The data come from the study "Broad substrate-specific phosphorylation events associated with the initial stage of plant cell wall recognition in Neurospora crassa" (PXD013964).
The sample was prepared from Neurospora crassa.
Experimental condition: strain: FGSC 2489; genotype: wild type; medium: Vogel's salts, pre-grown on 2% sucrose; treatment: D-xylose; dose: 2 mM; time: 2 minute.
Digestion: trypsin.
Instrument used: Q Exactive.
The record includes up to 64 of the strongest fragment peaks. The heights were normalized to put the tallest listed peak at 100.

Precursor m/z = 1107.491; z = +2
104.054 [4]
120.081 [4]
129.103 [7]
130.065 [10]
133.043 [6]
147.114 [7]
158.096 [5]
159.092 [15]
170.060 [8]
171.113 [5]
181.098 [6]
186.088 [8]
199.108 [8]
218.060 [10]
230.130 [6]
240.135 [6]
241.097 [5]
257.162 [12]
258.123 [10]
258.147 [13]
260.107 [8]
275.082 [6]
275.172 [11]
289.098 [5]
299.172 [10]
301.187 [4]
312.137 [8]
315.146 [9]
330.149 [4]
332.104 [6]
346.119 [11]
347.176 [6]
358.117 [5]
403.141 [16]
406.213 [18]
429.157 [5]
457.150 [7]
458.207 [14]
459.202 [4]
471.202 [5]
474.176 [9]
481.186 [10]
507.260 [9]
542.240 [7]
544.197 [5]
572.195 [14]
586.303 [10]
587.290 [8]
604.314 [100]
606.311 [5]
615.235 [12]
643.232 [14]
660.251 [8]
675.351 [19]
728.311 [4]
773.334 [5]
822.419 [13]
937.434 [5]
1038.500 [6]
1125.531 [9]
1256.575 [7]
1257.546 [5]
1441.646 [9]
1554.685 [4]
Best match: WAGC[+57.0215]NALGQMSTDFAPTMQK
Conf.: 99%
PTMs: carbamidomethylation on C4; Monoisotopic mass: 2212.9704 Da; Matched intensity: 79%; Bond coverage: 15 of 19; From protein: Importin subunit beta-3 (NCU02357, Q7S4W9); Measured neutral mass: 2212.967 Da
Fragment ions:
104.054 [4] (Imm-M)
120.081 [4] (Imm-F)
129.103 [7] (y1-H2O)
130.065 [10] (?)
133.043 [6] (Imm-C(cam))
147.114 [7] (y1)
158.096 [5] (?)
159.092 [15] (Imm-W)
170.060 [8] (?)
171.113 [5] (internal LG)
181.098 [6] (internal PT-H2O)
186.088 [8] (internal NA)
199.108 [8] (internal PT)
218.060 [10] (internal GC[+57.0215])
230.130 [6] (a2)
240.135 [6] (?)
241.097 [5] (?)
257.162 [12] (y2-H2O)
258.123 [10] (b2)
258.147 [13] (y2-NH3)
260.107 [8] (internal QM)
275.082 [6] (internal C[+57.0215]N)
275.172 [11] (y2)
289.098 [5] (internal AGC[+57.0215])
299.172 [10] (internal NAL)
301.187 [4] (?)
312.137 [8] (internal PTM-H2O)
315.146 [9] (b3)
330.149 [4] (internal PTM)
332.104 [6] (internal GC[+57.0215]N)
346.119 [11] (internal C[+57.0215]NA)
347.176 [6] (?)
358.117 [5] (?)
403.141 [16] (internal AGC[+57.0215]N)
406.213 [18] (y3)
429.157 [5] (?)
457.150 [7] (?)
458.207 [14] (internal PTMQ)
459.202 [4] (internal C[+57.0215]NAL)
471.202 [5] (?)
474.176 [9] (?)
481.186 [10] (?)
507.260 [9] (y4)
542.240 [7] (?)
544.197 [5] (?)
572.195 [14] (b5-NH3)
586.303 [10] (y5-H2O)
587.290 [8] (y5-NH3)
604.314 [100] (y5)
606.311 [5] (?)
615.235 [12] (?)
643.232 [14] (b6-NH3)
660.251 [8] (b6)
675.351 [19] (y6)
728.311 [4] (?)
773.334 [5] (b7)
822.419 [13] (y7)
937.434 [5] (y8)
1038.500 [6] (y9)
1125.531 [9] (y10)
1256.575 [7] (y11)
1257.546 [5] (?)
1441.646 [9] (y13)
1554.685 [4] (?)